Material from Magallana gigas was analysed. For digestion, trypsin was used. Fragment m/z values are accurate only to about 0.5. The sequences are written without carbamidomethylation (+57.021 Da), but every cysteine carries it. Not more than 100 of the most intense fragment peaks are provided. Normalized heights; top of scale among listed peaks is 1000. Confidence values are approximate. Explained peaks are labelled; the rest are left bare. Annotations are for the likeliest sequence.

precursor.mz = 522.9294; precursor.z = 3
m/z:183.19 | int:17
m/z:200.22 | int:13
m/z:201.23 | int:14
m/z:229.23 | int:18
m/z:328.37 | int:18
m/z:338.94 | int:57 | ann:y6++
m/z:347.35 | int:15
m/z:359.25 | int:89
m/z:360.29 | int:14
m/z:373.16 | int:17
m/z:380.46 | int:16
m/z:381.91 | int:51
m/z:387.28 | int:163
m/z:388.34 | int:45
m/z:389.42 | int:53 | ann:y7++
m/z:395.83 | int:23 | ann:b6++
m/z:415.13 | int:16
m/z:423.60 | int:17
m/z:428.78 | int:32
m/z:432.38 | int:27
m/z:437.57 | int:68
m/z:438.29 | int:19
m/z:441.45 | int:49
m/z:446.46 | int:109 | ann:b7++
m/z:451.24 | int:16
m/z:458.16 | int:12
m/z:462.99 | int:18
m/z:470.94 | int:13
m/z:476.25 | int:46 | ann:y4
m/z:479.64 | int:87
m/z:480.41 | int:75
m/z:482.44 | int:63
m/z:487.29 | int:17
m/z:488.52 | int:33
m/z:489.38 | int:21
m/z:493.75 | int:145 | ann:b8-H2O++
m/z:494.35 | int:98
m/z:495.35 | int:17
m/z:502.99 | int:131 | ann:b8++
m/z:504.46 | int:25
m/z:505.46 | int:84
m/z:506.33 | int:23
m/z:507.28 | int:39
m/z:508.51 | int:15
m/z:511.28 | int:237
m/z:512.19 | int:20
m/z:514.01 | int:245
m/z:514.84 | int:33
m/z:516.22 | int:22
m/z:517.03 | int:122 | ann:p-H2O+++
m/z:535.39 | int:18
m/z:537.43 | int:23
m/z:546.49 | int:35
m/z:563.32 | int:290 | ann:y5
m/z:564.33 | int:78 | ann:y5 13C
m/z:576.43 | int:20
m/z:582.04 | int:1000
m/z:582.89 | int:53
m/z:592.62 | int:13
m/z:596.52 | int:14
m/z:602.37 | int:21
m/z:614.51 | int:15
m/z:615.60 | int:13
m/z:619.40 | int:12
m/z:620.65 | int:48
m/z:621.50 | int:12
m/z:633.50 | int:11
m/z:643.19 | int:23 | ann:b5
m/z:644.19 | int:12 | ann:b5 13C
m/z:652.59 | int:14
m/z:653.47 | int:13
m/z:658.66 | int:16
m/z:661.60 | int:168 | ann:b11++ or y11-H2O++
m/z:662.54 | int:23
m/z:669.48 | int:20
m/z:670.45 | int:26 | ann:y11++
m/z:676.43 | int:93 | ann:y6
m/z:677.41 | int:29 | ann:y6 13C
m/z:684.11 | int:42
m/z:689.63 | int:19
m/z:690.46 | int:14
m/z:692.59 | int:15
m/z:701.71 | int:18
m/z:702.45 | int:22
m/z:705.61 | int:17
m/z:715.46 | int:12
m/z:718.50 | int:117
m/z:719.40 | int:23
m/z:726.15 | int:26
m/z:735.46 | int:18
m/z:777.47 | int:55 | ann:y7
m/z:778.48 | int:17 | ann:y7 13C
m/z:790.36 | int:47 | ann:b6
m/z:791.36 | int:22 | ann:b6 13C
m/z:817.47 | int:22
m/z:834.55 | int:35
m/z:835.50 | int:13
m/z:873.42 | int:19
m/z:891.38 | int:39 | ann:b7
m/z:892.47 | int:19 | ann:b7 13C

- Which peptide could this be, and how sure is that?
  NLHDYFTISETVK
Assignment confidence: 0.99

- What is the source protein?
  Zinc transporter 1 (A0A8W8N332), residues 326 to 338 (other genes whose proteins hold it: 3).

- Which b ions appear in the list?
  b5, b6, b7 and b8.

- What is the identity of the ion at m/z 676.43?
  m/z 676.43 represents y6, namely the last 6 residues (ISETVK), charge 1+.